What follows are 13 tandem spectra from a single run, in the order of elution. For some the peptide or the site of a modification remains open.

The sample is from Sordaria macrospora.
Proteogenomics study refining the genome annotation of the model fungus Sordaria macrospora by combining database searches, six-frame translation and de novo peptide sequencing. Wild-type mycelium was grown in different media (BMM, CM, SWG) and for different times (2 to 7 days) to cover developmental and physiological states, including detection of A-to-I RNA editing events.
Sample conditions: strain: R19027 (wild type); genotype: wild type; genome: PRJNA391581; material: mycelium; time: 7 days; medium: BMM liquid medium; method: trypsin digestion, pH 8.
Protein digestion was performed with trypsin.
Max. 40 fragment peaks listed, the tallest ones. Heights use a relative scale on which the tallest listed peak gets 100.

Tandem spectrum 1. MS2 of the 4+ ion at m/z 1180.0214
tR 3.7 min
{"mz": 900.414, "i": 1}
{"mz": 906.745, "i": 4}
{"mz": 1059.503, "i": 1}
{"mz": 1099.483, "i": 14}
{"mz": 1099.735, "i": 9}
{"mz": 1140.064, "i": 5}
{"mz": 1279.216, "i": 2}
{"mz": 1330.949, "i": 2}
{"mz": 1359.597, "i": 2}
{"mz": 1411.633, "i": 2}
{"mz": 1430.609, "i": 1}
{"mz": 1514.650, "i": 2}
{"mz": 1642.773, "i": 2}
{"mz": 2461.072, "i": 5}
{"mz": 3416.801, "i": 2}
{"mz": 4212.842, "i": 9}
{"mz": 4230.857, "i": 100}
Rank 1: no reliable match

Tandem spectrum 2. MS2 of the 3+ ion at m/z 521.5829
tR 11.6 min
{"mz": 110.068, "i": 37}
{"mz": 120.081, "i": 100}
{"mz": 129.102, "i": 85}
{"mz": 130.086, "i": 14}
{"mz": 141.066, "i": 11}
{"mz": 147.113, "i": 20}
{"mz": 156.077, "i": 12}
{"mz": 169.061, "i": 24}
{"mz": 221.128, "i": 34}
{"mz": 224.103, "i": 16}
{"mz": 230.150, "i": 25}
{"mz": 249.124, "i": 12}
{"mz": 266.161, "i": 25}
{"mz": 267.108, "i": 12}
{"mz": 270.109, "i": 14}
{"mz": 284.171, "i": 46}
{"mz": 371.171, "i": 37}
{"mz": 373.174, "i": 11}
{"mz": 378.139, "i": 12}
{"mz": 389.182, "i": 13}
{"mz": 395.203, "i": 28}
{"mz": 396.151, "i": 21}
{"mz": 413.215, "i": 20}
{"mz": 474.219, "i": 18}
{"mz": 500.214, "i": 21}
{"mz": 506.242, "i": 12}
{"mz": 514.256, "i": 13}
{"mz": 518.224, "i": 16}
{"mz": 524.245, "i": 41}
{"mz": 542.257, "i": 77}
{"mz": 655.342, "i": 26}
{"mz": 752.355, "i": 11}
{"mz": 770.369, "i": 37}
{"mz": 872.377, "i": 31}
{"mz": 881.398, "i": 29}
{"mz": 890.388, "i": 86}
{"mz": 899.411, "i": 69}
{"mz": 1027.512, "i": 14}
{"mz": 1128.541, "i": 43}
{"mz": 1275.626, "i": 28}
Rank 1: FLEWWYASDFAK
Est. probability: 0.50
Close rivals: ANDQEKEGRSGQDK as its M+1 isotope [0.10]
What each peak is, taking the likeliest candidate:
y1+: 147.11
y1-H2O+: 129.10
y1-NH3+: 130.09
Imm-F: 120.08

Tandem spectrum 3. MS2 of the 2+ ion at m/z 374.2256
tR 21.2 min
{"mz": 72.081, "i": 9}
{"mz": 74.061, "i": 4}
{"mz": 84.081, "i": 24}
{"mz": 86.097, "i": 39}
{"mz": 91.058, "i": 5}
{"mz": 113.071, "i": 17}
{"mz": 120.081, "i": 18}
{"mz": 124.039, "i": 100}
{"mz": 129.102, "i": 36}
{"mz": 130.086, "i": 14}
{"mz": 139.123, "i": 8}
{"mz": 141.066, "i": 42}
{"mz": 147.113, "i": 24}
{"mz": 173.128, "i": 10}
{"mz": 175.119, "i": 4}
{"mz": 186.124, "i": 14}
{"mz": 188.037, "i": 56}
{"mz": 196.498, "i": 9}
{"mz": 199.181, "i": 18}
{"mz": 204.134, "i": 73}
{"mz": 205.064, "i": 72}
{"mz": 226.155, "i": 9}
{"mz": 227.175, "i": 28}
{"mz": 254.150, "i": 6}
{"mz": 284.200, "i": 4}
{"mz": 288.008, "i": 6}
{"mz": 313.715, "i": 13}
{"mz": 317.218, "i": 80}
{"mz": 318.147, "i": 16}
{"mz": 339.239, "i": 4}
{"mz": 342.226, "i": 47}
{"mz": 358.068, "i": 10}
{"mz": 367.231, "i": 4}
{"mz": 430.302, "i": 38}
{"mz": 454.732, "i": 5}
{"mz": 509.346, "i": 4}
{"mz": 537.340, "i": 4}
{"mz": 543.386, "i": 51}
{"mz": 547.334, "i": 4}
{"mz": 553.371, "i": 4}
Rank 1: unassigned

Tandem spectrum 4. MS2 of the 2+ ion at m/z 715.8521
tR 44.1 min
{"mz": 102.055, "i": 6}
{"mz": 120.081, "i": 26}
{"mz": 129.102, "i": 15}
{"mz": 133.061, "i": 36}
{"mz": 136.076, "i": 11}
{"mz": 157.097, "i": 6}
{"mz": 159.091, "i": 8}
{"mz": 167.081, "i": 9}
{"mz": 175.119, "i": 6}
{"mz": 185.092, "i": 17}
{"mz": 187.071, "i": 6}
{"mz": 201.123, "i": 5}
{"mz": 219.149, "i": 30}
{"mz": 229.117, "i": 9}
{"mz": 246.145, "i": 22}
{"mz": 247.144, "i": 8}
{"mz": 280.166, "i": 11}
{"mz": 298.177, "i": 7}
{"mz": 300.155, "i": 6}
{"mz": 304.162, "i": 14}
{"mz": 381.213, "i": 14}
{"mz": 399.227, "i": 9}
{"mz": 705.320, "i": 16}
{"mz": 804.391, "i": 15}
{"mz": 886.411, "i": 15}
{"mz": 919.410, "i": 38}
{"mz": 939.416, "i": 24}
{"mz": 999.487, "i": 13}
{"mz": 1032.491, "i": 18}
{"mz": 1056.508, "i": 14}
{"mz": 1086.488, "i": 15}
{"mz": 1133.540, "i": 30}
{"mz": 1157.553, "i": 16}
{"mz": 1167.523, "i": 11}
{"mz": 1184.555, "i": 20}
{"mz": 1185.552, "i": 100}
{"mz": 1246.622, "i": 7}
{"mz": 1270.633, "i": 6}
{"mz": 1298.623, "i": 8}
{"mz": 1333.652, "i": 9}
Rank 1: unassigned

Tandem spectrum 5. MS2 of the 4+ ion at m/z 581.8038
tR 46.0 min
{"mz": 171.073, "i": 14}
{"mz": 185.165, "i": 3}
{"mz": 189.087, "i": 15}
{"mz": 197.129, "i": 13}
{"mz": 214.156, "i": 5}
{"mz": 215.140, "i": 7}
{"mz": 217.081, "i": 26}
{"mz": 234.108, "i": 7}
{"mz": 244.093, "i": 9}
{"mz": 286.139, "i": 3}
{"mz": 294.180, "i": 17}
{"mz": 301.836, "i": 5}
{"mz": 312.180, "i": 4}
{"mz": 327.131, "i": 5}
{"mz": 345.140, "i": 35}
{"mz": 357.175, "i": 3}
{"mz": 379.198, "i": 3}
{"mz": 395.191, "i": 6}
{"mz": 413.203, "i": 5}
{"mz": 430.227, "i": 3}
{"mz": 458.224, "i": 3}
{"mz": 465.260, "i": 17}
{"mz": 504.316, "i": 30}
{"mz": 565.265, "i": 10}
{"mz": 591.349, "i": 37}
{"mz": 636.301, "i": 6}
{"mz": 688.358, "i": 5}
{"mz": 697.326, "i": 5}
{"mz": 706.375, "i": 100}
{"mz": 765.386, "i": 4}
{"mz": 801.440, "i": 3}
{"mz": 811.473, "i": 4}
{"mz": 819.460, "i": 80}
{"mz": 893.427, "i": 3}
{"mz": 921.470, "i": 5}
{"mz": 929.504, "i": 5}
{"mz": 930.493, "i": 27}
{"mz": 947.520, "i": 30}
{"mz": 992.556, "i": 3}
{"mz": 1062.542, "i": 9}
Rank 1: no reliable match

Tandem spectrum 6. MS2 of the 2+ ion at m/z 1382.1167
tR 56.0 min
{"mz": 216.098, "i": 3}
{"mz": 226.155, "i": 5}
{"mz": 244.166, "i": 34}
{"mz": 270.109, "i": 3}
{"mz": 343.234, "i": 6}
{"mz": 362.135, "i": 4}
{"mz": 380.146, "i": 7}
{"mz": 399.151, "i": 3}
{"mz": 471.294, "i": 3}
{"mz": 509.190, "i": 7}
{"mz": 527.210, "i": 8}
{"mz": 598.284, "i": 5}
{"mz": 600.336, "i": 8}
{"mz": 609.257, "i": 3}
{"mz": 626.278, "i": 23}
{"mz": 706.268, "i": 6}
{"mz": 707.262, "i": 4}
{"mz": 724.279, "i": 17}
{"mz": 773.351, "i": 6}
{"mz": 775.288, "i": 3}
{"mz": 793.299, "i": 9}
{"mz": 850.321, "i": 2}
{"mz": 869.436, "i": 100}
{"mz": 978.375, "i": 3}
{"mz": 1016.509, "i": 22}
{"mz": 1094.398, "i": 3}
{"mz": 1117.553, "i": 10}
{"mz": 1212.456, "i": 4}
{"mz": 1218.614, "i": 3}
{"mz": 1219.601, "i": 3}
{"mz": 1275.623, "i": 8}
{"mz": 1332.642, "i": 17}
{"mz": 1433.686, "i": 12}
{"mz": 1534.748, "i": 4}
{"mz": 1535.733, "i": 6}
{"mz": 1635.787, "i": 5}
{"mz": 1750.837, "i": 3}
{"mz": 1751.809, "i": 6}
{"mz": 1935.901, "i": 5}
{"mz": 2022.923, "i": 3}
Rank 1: none found

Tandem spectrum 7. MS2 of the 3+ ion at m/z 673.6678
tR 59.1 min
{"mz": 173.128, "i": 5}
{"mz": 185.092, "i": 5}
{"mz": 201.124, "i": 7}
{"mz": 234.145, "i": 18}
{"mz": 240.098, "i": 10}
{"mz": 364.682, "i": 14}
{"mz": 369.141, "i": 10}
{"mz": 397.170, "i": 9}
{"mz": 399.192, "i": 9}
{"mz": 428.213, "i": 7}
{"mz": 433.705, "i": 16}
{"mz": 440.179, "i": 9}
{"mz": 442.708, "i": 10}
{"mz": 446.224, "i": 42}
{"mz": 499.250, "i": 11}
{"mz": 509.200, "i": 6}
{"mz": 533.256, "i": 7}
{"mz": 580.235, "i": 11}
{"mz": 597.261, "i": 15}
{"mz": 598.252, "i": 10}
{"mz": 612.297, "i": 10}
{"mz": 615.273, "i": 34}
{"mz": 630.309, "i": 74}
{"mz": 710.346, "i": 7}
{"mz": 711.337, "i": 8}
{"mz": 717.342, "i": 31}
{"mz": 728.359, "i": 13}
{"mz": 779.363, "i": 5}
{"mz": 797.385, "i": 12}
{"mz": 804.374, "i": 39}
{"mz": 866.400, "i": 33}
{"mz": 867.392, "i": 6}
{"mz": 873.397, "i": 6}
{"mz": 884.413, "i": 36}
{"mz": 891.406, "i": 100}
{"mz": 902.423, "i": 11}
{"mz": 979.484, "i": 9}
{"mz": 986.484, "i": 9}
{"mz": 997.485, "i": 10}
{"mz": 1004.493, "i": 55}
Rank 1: not identified

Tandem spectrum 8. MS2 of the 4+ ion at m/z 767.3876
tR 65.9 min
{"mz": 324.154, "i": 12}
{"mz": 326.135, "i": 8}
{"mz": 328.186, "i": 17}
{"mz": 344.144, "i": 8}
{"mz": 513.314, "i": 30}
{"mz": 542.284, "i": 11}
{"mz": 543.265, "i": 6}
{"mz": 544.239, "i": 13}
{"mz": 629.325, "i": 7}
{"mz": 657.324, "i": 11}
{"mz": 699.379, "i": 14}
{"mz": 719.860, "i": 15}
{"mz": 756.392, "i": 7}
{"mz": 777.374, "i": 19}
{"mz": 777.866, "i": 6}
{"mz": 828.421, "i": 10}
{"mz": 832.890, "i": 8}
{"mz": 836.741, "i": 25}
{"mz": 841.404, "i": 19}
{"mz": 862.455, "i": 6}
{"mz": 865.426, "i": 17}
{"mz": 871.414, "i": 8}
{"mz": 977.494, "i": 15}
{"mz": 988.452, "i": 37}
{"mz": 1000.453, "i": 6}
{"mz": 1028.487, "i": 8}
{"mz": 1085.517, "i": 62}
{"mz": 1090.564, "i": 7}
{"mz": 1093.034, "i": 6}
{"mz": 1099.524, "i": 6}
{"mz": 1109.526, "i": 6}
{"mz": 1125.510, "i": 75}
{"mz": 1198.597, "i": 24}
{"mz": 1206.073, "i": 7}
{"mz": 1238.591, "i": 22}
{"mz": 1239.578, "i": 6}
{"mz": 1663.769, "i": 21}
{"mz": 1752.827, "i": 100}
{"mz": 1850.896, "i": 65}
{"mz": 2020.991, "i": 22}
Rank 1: unidentified

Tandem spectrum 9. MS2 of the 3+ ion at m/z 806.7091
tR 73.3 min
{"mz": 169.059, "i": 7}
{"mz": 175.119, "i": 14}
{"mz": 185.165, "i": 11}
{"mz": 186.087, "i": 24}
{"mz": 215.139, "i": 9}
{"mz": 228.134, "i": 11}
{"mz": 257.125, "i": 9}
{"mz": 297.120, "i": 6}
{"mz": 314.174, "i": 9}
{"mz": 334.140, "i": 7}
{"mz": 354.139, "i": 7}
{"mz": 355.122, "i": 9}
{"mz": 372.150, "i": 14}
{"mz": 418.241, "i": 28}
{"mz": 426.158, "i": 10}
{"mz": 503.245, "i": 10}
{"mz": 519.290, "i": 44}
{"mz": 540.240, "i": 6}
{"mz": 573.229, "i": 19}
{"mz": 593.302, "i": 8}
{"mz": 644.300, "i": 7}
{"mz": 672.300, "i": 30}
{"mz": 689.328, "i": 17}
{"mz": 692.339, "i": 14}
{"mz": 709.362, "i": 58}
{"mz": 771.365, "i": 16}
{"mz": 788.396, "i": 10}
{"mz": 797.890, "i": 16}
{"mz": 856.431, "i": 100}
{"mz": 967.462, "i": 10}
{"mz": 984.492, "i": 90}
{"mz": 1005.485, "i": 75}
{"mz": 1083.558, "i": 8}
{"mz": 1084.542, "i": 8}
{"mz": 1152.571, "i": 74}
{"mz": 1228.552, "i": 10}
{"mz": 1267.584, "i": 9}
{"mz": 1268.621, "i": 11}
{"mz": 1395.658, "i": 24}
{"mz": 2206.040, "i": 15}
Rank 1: unknown

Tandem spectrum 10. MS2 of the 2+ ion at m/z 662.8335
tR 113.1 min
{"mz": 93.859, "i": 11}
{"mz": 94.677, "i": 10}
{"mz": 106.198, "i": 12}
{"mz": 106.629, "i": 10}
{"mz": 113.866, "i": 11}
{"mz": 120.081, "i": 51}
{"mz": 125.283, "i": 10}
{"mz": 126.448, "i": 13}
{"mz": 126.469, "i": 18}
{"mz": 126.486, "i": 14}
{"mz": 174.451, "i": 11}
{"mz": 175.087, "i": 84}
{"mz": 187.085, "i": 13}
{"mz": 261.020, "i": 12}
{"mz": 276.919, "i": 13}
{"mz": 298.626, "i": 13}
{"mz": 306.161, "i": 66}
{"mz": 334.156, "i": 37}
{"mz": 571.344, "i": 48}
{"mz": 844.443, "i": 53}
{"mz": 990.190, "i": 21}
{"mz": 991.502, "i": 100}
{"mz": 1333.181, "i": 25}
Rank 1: no reliable match

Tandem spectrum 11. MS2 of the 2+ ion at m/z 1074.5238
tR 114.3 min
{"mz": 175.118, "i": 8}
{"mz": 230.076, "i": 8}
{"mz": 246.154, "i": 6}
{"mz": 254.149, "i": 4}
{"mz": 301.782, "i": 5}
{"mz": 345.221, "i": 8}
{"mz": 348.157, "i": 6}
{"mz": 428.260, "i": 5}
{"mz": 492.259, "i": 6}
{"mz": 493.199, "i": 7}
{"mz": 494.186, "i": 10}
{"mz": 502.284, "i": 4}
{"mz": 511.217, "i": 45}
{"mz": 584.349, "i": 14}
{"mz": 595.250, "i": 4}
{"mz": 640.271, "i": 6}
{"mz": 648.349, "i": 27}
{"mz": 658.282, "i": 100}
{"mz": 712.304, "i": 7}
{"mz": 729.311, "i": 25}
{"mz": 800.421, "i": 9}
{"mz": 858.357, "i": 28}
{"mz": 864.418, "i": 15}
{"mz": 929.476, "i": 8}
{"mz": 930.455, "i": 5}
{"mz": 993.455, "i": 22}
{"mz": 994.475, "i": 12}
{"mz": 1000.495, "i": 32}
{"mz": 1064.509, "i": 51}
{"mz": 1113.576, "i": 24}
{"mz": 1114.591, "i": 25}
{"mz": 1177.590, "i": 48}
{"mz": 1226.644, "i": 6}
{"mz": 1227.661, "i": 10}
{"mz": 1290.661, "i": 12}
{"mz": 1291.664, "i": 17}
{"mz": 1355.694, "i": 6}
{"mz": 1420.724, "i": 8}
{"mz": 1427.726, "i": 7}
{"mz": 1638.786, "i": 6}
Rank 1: no peptide assigned

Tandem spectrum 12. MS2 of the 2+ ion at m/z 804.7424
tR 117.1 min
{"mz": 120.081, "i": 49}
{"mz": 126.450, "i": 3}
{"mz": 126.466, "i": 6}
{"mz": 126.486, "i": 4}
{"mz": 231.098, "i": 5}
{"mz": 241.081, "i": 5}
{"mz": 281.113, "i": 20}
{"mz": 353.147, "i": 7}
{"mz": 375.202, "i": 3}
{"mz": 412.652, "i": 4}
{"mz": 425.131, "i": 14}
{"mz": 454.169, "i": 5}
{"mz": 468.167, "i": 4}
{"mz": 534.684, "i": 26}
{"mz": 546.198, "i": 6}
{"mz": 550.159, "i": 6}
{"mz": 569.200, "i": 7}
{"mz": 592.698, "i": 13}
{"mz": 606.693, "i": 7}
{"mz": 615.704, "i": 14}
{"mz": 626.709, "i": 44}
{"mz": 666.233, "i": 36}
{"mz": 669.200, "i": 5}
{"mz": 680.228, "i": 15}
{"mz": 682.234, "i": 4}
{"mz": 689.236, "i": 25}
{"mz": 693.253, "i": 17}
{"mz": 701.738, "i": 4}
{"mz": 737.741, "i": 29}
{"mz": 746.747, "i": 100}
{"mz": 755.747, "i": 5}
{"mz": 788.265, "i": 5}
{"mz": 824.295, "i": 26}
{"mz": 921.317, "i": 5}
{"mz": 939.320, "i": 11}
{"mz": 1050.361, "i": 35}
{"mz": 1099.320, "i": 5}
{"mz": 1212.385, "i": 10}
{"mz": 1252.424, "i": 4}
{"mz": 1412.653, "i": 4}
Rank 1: unidentified

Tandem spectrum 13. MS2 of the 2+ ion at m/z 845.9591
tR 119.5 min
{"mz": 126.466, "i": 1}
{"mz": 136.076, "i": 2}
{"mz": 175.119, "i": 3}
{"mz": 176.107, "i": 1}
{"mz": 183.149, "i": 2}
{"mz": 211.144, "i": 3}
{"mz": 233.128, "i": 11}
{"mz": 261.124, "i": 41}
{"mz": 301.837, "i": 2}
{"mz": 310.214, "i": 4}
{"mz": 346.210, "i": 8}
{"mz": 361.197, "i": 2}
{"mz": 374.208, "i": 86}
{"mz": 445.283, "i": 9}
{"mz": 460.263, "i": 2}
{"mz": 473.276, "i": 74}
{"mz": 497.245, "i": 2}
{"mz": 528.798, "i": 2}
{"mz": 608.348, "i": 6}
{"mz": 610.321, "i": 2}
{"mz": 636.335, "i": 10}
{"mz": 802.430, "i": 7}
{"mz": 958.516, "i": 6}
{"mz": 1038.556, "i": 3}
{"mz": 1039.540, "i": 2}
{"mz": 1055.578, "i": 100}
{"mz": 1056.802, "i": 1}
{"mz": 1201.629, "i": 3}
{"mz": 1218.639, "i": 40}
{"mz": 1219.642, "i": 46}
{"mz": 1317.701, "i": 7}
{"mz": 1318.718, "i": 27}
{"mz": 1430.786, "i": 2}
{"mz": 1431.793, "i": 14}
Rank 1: no confident match